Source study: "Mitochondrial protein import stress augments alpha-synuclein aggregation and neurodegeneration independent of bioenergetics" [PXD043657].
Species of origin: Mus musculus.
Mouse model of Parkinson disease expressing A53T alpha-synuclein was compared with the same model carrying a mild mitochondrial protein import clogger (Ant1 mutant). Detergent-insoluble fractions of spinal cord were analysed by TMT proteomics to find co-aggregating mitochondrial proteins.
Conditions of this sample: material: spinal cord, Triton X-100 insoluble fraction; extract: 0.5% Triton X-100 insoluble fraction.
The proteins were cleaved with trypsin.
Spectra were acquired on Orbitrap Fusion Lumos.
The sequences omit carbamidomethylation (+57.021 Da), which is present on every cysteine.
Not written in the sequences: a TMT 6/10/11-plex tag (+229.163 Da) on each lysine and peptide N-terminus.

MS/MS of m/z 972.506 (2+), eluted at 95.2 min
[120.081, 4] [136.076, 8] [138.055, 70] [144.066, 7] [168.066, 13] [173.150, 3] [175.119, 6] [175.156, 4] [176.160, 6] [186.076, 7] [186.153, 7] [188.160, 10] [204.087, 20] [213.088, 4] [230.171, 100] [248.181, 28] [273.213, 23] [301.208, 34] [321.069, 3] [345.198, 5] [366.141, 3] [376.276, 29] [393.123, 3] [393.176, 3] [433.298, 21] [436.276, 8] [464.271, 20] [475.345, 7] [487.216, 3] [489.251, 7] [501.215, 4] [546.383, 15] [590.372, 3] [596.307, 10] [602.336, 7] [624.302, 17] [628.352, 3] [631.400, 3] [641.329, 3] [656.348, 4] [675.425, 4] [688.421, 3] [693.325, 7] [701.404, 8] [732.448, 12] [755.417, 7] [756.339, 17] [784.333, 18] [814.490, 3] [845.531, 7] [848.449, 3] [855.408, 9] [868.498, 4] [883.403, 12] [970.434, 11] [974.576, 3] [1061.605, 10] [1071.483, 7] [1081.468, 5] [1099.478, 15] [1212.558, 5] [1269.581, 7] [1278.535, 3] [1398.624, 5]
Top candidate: AYCCVSELGELGK
Estimated confidence: 0.99
Could also be: none in contention
Share of listed intensity explained: 60%; Cleavages seen: 12 of 12; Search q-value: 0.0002; Protein match: V-type proton ATPase 116 kDa subunit a 1 (Atp6v0a1, Q9Z1G4); Residues: 22-34; Taxon: Mus musculus; Cleavage: one end was not made by the enzyme; Order not shown by the fragments: none
Peak identities:
ion	m/z
y1 +K	376.276
y2 +G	433.298
y3 +L	546.383
y4 +E	675.425
y5 +G	732.448
y6 +L	845.531
y7 +E	974.576
y8 +S	1061.605
b1 +A	301.208
b2 +Y	464.271
b3 +C	624.302
b4 +C	784.333
b5 +V	883.403
b6 +S	970.434
b7 +E	1099.478
b8 +L	1212.558
b9 +G	1269.581
b10 +E	1398.624
b7-H2O	1081.468
a1	273.213
a2	436.276
a3	596.307
a4	756.339
a5	855.408
a7	1071.483
int CC	321.069
immonium Y	136.076
intact tag	230.171